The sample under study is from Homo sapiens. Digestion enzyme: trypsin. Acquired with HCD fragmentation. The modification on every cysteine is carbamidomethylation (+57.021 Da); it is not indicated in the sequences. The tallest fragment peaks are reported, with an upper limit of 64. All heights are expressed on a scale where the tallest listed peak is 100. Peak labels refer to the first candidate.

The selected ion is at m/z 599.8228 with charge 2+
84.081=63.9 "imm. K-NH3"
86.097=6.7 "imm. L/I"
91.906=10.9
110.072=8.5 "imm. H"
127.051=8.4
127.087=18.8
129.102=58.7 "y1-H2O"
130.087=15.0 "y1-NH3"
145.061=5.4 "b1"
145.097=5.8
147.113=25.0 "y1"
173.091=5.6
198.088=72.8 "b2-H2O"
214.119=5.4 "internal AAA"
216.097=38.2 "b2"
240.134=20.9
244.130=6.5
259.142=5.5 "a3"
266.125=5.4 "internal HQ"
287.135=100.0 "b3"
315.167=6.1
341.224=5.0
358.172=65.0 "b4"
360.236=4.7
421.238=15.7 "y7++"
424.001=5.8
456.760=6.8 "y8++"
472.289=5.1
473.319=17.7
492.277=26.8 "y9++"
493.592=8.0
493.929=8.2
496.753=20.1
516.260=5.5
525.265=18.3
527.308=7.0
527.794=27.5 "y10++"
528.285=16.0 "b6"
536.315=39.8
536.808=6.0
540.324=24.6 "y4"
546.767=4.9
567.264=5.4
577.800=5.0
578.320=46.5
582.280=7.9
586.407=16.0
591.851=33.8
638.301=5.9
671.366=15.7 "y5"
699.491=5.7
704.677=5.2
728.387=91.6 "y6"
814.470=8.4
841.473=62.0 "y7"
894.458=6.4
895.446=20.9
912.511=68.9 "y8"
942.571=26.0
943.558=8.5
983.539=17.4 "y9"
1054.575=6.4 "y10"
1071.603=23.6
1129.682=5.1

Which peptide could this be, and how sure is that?
* (+43.01)-TAAALGMHQKK: firm, 99%

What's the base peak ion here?
m/z 287.135 corresponds to b3, i.e. the first 3 residues (TAA), charge 1+.

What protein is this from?
Zinc finger and BTB domain-containing protein 38 (ZBTB38, Q8NAP3), residues 1136 to 1146.

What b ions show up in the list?
b1, b2, b3, b4 and b6.

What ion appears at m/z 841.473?
At m/z 841.473 the ion is y7, which denotes the last 7 residues (LGMHQKK), charge 1+.